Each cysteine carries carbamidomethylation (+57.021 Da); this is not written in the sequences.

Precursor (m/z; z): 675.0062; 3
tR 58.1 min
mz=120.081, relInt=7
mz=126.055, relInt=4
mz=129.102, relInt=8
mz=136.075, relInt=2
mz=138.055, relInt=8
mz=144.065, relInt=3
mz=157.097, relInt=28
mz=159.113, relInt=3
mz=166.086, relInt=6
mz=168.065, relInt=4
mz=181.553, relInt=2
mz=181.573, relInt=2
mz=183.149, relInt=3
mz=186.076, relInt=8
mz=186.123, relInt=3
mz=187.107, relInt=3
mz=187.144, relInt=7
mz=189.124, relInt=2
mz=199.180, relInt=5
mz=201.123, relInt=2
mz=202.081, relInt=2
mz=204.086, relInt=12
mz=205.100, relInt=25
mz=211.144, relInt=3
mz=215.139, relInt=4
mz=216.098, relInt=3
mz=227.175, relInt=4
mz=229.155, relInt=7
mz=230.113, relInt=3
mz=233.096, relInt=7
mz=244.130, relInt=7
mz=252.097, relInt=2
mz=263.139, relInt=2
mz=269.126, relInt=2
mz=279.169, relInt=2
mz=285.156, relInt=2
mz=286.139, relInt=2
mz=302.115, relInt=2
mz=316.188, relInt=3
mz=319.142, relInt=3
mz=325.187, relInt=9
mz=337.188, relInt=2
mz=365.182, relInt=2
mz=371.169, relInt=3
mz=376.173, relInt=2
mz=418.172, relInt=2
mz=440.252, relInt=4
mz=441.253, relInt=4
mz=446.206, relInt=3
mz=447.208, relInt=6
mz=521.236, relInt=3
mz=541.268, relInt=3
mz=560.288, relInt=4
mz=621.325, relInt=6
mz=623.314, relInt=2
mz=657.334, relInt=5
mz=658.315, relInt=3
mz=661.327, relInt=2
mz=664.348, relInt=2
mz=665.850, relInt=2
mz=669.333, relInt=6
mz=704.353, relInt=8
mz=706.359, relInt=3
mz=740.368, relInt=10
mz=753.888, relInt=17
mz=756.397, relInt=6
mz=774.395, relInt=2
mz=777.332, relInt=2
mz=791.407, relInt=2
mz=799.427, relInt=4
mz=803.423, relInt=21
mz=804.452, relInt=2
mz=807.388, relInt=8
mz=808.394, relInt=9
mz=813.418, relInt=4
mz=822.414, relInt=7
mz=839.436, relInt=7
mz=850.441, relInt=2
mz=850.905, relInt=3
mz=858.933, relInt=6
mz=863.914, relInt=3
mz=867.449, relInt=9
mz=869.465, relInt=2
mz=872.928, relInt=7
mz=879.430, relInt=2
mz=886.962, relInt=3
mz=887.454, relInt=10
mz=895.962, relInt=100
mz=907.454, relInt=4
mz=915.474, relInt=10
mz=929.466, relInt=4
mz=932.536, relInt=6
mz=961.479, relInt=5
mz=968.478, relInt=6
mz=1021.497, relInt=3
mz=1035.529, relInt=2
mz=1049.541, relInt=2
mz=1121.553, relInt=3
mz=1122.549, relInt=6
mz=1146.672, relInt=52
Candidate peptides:
1. TMGQVVSREGQGRQETLF	99%
Mods: none | Error: +0.7 ppm | Neutral mass: 2021.997 Da | Residues whose order the peaks leave open: S7-E9, G10-Q11, G12-T16
Peak assignments: y1 at 166.086 | y2 at 279.169 | y7 at 850.441 | y9 at 1035.529 | y12(2+) at 704.353 | y13(2+) at 753.888 | y14(2+) at 803.423 | y15(2+) at 867.449 | y16(2+) at 895.962 | y17(2+) at 961.479 | b2 at 233.096 | b4 at 418.172 | b16(2+) at 872.928 | b17(2+) at 929.466 | y15-17(2+) at 858.933 | y16-18(2+) at 886.962 | y16-17(2+) at 887.454 | b16-18(2+) at 863.914 | a2 at 205.100 | p-17(3+) at 669.333 | int. VS-28 at 159.113 | int. VS at 187.107 | int. TL-28 at 187.144 | int. TL at 215.139 | int. GQV at 285.156 | imm. F at 120.081

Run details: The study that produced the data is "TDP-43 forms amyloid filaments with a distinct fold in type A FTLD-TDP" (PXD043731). The sample is from Homo sapiens. Digestion of the proteins employed chymotrypsin. Instrument: Orbitrap Eclipse, HCD.